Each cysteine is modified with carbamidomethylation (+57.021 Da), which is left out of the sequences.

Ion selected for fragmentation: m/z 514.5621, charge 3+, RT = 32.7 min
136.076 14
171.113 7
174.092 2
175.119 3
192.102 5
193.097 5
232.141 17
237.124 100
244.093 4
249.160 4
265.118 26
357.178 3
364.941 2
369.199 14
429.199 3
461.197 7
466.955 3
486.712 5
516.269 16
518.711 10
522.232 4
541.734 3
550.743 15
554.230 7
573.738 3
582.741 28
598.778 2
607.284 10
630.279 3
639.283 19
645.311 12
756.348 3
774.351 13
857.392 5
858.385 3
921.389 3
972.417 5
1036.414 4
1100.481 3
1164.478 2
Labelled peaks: 175.12 (y1 +R) | 232.14 (y2 +G) | 369.20 (y3 +H) | 516.27 (y4 +F) | 645.31 (y5 +E) | 774.35 (y6 +E) | 921.39 (y7 +M[Oxidation]) | 461.20 (y7²⁺) | 1036.41 (y8 +D) | 518.71 (y8²⁺) | 554.23 (y9²⁺ +A) | 1164.48 (y10 +G) | 582.74 (y10²⁺) | 639.28 (y11²⁺ +L) | 265.12 (b2 +TY) | 756.35 (y6-H2O) | 857.39 (y7-CH4SO) | 429.20 (y7-CH4SO²⁺) | 972.42 (y8-CH4SO) | 486.71 (y8-CH4SO²⁺) | 522.23 (y9-CH4SO²⁺) | 1100.48 (y10-CH4SO) | 550.74 (y10-CH4SO²⁺) | 573.74 (y10-H2O²⁺) | 607.28 (y11-CH4SO²⁺) | 630.28 (y11-H2O²⁺) | 237.12 (a2) | 171.11 (int. LG) | 244.09 (int. GAD) | 357.18 (int. LGAD) | 136.08 (Imm-Y)
Likeliest peptide: TYLGADM[Oxidation]EEFHGR
How sure: firm
Modifications: oxidation on M7 | Chemical formula: C66H96N18O23S | Calculated monoisotopic mass: 1540.6616 Da | Cleavages seen: 11 of 12 | Protein match: Protein cereblon (CRBN, Q96SW2) | Position in protein: 58-70 | Precursor neutral mass: 1540.664 Da

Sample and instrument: Organism of origin: Homo sapiens. Note that fragmentation was by HCD.